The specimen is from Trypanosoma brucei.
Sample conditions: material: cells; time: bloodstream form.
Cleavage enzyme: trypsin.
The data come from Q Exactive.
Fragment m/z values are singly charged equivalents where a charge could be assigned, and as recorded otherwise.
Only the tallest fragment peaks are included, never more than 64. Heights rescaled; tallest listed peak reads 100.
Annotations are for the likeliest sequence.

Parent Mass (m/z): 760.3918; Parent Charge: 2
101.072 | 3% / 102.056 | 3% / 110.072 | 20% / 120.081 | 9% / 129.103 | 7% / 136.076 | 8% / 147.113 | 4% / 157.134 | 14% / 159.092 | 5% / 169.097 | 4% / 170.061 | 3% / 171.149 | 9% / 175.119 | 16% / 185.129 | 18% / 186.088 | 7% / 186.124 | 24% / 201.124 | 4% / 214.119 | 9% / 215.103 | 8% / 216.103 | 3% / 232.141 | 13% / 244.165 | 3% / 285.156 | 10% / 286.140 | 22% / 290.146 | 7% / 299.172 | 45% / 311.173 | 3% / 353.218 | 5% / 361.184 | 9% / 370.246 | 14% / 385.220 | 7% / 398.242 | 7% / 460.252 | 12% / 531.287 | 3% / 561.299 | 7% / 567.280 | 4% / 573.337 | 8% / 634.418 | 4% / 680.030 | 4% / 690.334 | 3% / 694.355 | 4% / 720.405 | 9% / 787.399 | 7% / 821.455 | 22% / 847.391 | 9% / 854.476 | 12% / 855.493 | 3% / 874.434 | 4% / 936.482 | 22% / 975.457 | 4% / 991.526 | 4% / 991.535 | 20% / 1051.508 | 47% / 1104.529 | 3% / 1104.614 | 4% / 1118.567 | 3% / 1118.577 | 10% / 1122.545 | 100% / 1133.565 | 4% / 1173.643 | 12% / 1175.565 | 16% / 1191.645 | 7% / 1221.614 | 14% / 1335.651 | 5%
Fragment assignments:
- E immonium, 102.06
- F immonium, 120.08
- a2, 157.13
- y1, 175.12
- b2, 185.13
- internal AN, 186.09
- internal NV-CO, 186.12
- internal NV, 214.12
- y2, 232.14
- internal ANV, 285.16
- internal VAD, 286.14
- b3, 299.17
- y3, 361.18
- a4, 370.25
- b4, 398.24
- y4, 460.25
- b6-NH3, 567.28
- y5, 573.34
- y6, 720.41
- y7, 821.46
- y8, 936.48
- y9, 1051.51
- y10-H2O, 1104.53
- y10, 1122.55
- y11, 1221.61
- y12, 1335.65
Match: LANVADDTFIVEGR (0.99)
Chemical formula: C66H106N18O23
Error: +0.8 ppm
Source protein: START domain-containing protein 10 (Tb03.27C5.510, Q57ZK9)
Residues: 332-345
Neutral mass: 1518.769 Da
Stretches of unproven order: L1-A2